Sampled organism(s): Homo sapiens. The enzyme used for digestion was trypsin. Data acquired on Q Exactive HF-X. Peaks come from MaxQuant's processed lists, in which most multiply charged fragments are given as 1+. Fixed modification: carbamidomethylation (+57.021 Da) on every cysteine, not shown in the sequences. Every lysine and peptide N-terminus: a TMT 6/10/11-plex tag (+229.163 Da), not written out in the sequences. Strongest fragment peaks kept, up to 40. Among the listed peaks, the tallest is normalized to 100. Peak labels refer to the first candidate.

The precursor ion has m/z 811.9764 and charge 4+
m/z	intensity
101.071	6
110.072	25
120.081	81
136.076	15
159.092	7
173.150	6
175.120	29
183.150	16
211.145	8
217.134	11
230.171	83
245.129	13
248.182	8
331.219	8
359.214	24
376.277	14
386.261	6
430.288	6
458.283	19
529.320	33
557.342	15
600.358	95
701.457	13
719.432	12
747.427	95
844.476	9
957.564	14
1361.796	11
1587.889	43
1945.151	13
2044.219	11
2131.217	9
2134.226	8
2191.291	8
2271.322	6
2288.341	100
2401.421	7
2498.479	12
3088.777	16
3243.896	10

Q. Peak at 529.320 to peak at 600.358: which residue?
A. Gap: 71.038 | Match: alanine (A) | Residue mass: 71.037

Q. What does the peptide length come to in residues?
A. The peptide is 22 residues long.

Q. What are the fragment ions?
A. 175.120 (y1), 557.342 (y5), 1361.796 (y9), 1587.889 (y11), 1945.151 (y12), 2044.219 (y13), 2191.291 (y14), 2288.341 (y15), 2401.421 (y16), 2498.479 (y17), 359.214 (b1), 458.283 (b2), 529.320 (b3), 600.358 (b4), 747.427 (b5), 844.476 (b6), 957.564 (b7), 2271.322 (y15-NH3), 331.219 (a1), 430.288 (a2), 719.432 (a5), 183.150 (internal PL-CO), 211.145 (internal PL), 217.134 (internal FP-CO), 245.129 (internal FP), 701.457 (internal PFVK), 120.081 (immonium F), 159.092 (immonium W), 230.171 (cleaved tag)

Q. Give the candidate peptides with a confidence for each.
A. EVAAFPLPFVKPENKFWPTIAR
Confidence: almost certain